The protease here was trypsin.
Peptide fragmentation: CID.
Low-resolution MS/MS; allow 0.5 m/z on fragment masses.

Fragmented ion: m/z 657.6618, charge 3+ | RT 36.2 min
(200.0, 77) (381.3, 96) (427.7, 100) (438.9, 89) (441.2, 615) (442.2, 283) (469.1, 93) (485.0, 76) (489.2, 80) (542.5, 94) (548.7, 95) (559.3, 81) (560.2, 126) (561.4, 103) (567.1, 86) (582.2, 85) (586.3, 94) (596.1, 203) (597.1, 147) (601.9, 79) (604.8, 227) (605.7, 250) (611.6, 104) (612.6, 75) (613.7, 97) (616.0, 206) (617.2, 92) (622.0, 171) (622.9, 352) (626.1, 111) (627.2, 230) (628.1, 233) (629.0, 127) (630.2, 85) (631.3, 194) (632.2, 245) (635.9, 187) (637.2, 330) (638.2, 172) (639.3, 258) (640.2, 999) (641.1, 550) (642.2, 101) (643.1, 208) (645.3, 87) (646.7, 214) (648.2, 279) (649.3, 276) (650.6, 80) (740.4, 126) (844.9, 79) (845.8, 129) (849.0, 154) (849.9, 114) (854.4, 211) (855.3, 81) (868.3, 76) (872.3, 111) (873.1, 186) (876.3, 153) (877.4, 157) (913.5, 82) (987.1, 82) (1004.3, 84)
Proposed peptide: (cam)-AVNREINLQDYEGHQK
Probability correct: 0.65
Alternatives: none
Precursor neutral mass: 1969.964 Da
Assignments:
200.0: a2
381.3: y6^2+
427.7: b7^2+
438.9: y7^2+
469.1: y4
548.7: b9^2+
559.3: y9^2+
627.2: b5
740.4: b6
849.0: b14^2+
854.4: b7
855.3: b7 M+1
876.3: y7
1004.3: y8